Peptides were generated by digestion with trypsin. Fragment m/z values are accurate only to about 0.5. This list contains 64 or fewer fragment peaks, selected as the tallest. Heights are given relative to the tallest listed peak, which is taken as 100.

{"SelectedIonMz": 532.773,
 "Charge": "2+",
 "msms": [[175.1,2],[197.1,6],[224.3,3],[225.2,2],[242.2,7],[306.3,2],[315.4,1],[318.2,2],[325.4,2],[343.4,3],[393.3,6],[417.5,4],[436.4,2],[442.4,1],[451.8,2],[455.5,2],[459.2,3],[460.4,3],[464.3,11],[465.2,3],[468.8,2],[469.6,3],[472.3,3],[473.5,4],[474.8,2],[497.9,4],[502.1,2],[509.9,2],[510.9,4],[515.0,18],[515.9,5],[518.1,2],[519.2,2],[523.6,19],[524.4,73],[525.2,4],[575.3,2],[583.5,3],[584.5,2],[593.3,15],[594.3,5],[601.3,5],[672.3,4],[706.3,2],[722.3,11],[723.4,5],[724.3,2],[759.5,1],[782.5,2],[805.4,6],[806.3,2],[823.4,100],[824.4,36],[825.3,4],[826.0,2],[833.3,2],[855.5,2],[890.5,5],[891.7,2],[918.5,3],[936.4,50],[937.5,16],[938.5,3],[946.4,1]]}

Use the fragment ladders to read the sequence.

The precursor ion (m/z 532.773, charge 2+) has a neutral mass of 1063.531 Da.

y series, read from the C-terminus, beginning at water plus a proton (19.018):
y1 175.1: +156.1 = R
y3 393.3: +218.2 = a mass that would fit A + F, or A + M(+15.99), or M + S
y4 464.3: +71.0 = A
y5 593.3: +129.0 = E
y6 722.3: +129.0 = E
y7 823.4: +101.1 = T
y8 936.4: +113.0 = L/I
How far from the last y ion to MH+? 128.1 = K/Q

b fragments, read from the N-terminus, starting with one proton (1.007):
b2 242.2: +241.2 = a mass that would fit K/Q + L/I
b3 343.4: +101.2 = T
b4 472.3: +128.9 = E
b5 601.3: +129.0 = E
b6 672.3: +71.0 = A
b8 890.5: +218.2 = a mass that would fit A + F, or A + M(+15.99), or M + S
From the last b ion to the whole peptide (MH+, less water): 156.0 = R

Sequence with mass gaps: (K/Q)LTEEA[gap 218.2]R. L stands for leucine or isoleucine, which have the same mass.

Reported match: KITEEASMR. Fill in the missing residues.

218.2 = SM (calculated 218.073)
The peptide's calculated mass is 1063.533 Da.

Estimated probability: 99%
Peak annotations: 823.4: y7; 936.4: y8; 824.4: y7 isotope; 523.6: prec-H2O 2+; 937.5: y8 isotope; 593.3: y5; 464.3: y4; 722.3: y6; 242.2: b2; 393.3: y3; 805.4: y7-H2O; 890.5: b8; 594.3: y5 isotope; 601.3: b5; 723.4: y6 isotope; 672.3: b6; 918.5: y8-H2O; 472.3: b4; 343.4: b3; 583.5: b5-H2O; 224.3: b2-H2O; 465.2: y4 isotope; 175.1: y1; 468.8: y8 2+